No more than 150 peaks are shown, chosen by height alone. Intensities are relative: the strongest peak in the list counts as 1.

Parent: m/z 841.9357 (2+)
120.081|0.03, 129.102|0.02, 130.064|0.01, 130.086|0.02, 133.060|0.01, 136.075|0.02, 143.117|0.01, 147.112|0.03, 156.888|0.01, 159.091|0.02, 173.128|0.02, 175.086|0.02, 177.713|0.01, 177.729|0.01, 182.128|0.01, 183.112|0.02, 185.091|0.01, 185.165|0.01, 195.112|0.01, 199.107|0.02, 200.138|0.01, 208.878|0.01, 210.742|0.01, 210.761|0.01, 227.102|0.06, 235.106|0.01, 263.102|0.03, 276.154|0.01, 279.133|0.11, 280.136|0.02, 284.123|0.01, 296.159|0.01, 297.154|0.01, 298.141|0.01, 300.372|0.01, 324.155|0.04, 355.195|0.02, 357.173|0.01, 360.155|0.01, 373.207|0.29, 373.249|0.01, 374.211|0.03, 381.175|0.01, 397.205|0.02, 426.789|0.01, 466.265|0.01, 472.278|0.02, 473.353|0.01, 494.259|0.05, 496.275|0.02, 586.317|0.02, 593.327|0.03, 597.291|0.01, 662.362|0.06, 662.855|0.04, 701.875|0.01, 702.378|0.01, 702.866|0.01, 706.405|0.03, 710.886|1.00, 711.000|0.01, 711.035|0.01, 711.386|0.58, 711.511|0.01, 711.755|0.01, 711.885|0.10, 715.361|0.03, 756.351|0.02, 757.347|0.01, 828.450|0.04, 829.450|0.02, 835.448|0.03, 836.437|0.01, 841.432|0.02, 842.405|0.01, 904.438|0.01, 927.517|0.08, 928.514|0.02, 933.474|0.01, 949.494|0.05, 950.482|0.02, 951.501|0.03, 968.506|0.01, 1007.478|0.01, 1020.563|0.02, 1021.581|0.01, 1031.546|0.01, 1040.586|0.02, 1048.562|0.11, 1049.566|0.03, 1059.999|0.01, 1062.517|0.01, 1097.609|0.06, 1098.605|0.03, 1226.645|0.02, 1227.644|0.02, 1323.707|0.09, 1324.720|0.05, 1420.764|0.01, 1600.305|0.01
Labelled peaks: 147.112: y1 +K | 276.154: y2 +E | 373.207: y3 +P | 472.278: y4 +V | 586.317: y5 +N | 715.361: y6 +E | 828.450: y7 +I | 927.517: y8 +V | 1040.586: y9 +I | 1097.609: y10 +G | 1226.645: y11 +E | 1323.707: y12 +P | 662.362: y12²⁺ | 1420.764: y13 +P | 710.886: y13²⁺ | 263.102: b2 +FD | 360.155: b3 +P | 756.351: b7 | 968.506: b9 +VI | 129.102: y1-H2O | 130.086: y1-NH3 | 355.195: y3-H2O | 701.875: y13-H2O²⁺ | 702.378: y13-NH3²⁺ | 950.482: b9-H2O | 235.106: a2 | 195.112: internal PP | 199.107: internal PE-CO | 227.102: internal PE | 284.123: internal PEG | 324.155: internal PPE | 357.173: internal IEN | 381.175: internal PPEG | 397.205: internal PEGI | 494.259: internal PPEGI | 496.275: internal PEGIV | 593.327: internal PPEGIV | 120.081: F immonium | 374.211: y3 iso1 | 711.386: y13²⁺ iso1 | 711.885: y13²⁺ iso2 | 829.450: y7 iso1 | 928.514: y8 iso1 | 1098.605: y10 iso1 | 1227.644: y11 iso1 | 1324.720: y12 iso1
Proposed sequence: FDPPEGIVIENVPEK (0.99)
Molecular formula: C77H119N17O25
Calculated monoisotopic mass: 1681.8563 Da
Precursor mass error: +0.3 ppm
Bond coverage: 13 of 14
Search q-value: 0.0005
Neutral mass: 1681.857 Da
Residues whose order the peaks leave open: F1-D2

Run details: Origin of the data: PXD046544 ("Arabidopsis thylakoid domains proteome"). Organism of origin: Arabidopsis thaliana. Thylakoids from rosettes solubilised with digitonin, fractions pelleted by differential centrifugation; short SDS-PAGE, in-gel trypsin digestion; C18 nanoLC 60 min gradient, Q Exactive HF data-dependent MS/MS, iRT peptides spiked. The digestion used trypsin. Fragmentation used: HCD.